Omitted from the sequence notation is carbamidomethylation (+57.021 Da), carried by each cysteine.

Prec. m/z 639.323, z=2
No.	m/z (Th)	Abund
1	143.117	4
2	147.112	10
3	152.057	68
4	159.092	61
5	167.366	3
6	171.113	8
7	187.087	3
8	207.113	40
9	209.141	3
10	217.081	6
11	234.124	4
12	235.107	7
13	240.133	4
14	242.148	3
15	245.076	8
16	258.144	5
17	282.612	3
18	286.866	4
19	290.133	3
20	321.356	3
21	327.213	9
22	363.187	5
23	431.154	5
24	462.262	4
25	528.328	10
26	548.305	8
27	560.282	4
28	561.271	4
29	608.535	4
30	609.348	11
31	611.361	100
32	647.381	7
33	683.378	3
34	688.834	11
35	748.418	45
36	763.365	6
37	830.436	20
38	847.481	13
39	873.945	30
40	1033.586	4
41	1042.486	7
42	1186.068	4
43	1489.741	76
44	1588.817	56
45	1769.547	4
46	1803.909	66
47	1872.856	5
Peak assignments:
y1	147.112
y5	548.305
y6	647.381
y7	748.418
y8	847.481
b2	245.076
b3	431.154
a2	217.081
imm. W	159.092
What it could be:
* DEWVTVTSNVK	0.99
Mods: none | Elemental formula: C56H88N14O20 | Calculated mass: 1276.6299 Da | Explained intensity: 21% | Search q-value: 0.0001 | Stretches of unproven order: D1-E2, T7-V10

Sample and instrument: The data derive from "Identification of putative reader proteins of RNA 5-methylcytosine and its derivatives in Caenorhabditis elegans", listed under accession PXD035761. The biological source of the sample is Caenorhabditis elegans. Sample details: material: whole worm lysate, RNA bait pulldown; time: gravid adult; medium: NGM plates with E. coli HB101. The sample was digested using trypsin. The instrument was Q Exactive. Where isotope peaks gave a fragment's charge, it was converted to its singly charged m/z.